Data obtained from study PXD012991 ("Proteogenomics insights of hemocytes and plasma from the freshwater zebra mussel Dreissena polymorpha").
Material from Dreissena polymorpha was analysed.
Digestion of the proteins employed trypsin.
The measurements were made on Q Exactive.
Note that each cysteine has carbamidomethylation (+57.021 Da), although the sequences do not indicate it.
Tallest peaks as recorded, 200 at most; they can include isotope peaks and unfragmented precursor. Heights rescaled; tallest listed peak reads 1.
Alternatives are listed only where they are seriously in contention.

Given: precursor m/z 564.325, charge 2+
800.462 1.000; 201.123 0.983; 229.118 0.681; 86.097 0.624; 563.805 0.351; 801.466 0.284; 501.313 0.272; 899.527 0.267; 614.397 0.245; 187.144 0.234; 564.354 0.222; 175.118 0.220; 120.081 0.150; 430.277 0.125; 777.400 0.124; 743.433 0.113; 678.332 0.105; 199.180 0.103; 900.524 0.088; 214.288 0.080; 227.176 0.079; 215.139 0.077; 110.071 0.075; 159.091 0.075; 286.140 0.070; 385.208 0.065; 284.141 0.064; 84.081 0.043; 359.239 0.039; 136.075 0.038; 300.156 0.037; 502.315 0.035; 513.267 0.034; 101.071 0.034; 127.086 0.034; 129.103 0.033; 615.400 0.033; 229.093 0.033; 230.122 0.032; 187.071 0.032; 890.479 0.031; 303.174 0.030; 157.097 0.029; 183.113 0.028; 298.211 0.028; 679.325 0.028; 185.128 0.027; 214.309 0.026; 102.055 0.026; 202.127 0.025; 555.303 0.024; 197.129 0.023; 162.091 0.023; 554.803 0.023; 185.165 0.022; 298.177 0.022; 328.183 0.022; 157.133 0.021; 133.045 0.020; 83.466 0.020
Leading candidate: DLVGELAAAIR
Reliability: 0.99
Chemical formula: C49H86N14O16 | Matched intensity: 70% | Bond coverage: 8 of 10 | Protein: alpha-L-fucosidase (DPMN_150076, A0A9D4J5Y6) | Precursor neutral mass: 1126.635 Da
Peak assignments: imm L/I 86.097; imm E 102.055; internal VG-28 129.103; internal VG 157.097; internal LA-28 157.133; y1 175.118; internal LA 185.128; internal GE 187.071; a2 201.123; a2 iso1 202.127; b2 229.118; b2 iso1 230.122; internal VGE 286.140; internal GEL 300.156; b3 328.183; y3 359.239; b4 385.208; y4 430.277; y5 501.313; y5 iso1 502.315; y6 614.397; y6 iso1 615.400; y7 743.433; y8 800.462; y8 iso1 801.466; y9 899.527; y9 iso1 900.524